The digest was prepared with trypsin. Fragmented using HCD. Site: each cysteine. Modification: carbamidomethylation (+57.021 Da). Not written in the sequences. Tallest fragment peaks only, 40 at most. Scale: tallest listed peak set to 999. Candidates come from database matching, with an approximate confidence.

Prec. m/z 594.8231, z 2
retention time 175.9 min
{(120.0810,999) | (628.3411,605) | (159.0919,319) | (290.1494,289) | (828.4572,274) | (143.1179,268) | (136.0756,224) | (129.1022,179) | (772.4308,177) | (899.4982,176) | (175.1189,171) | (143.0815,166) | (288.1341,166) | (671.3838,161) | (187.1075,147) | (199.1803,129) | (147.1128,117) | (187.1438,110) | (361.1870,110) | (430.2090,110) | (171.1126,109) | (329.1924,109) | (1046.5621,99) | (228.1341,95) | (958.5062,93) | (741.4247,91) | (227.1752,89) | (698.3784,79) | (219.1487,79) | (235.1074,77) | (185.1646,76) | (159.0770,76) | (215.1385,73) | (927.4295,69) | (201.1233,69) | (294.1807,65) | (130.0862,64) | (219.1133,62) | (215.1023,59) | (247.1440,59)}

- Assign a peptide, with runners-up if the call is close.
  [+43.0058]-VFASLPQVER
Confidence: very likely, 85%

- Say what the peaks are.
  120.0810 (F immonium) | 628.3411 (y5) | 290.1494 (b2) | 828.4572 (y7) | 899.4982 (y8) | 175.1189 (y1) | 143.0815 (b1) | 361.1870 (b3) | 430.2090 (b4-H2O) | 1046.5621 (y9) | 228.1341 (internal QV) | 741.4247 (y6) | 159.0770 (internal AS) | 201.1233 (internal SL) | 219.1133 (internal FA)